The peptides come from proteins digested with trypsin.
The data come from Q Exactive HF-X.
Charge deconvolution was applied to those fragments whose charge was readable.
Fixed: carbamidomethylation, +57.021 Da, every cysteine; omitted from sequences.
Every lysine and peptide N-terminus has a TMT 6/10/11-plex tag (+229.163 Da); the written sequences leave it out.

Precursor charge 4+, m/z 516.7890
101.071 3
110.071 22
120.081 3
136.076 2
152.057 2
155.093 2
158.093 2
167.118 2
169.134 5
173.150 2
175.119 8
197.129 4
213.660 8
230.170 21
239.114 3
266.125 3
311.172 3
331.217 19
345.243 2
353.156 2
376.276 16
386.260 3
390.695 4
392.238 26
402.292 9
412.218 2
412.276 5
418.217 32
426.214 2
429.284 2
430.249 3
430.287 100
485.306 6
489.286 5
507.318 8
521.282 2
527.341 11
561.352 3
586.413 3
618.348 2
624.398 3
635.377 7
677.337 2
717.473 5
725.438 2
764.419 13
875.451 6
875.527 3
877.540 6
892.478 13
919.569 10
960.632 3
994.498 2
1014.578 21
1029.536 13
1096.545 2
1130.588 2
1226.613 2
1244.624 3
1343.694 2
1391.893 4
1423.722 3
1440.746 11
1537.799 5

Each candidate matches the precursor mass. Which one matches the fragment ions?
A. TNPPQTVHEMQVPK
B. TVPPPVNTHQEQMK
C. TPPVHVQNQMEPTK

TVPPPVNTHQEQMK, candidate B. Number of matched b and y ions: 2 for A, 15 for B and 4 for C.

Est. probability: 99%
Interpreted peaks:
  376.276 y1
  507.318 y2
  635.377 y3
  764.419 y4
  892.478 y5
  1029.536 y6
  1130.588 y7
  1244.624 y8
  1343.694 y9
  1440.746 y10
  1537.799 y11
  331.217 b1
  430.287 b2
  527.341 b3
  624.398 b4
  618.348 y3-NH3
  875.451 y5-NH3
  1226.613 y8-H2O
  1423.722 y10-NH3
  412.276 b2-H2O
  402.292 a2
  169.134 VP-CO internal
  197.129 VP internal
  239.114 TH internal
  266.125 HQ internal
  311.172 PVN internal
  353.156 NTH internal
  412.218 PVNT internal
  677.337 PVNTHQ internal
  101.071 imm(Q)
  110.071 imm(H)
  230.170 tag ion